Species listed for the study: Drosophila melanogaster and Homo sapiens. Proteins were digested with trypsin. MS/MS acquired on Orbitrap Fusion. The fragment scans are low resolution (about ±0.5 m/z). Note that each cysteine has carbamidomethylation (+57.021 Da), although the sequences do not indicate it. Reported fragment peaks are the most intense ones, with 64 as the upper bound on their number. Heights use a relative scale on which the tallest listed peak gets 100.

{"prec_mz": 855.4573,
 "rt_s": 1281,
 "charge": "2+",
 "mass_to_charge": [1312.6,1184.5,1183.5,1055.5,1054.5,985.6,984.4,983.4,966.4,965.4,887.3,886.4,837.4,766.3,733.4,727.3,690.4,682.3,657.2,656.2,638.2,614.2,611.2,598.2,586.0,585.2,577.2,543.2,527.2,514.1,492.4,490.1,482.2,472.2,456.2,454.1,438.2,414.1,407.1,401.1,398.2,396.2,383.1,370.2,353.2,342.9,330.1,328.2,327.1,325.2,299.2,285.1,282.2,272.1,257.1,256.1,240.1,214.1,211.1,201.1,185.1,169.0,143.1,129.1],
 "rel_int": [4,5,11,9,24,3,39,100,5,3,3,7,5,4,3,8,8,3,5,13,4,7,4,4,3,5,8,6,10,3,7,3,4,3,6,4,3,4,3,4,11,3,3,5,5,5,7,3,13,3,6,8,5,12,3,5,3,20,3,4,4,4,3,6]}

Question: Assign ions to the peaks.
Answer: y_5 = 490.1 | y_6 = 577.2 | y_7 = 690.4 | y_9 = 886.4 | y_10 = 983.4 | y_10 2+ = 492.4 | y_11 = 1054.5 | y_12 = 1183.5 | y_13 = 1312.6 | b_2 = 143.1 | b_3 = 214.1 | b_4 = 327.1 | b_5 = 398.2 | b_6 = 527.2 | b_7 = 656.2 | b_8 = 727.3 | y_1-H2O = 129.1 | y_2-NH3 = 201.1 | y_3-NH3 = 272.1 | y_5-H2O = 472.2 | y_10-H2O = 965.4 | y_10-NH3 = 966.4 | b_7-H2O = 638.2 | a_4 = 299.2 | a_5 = 370.2 | b_7 isotope = 657.2 | y_9 isotope = 887.3 | y_10 isotope = 984.4 | y_11 isotope = 1055.5 | y_12 isotope = 1184.5

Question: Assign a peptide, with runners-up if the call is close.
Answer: AAALAEEAPPVLSSNAAK
Est. probability: 99%
Alternative assignments: none close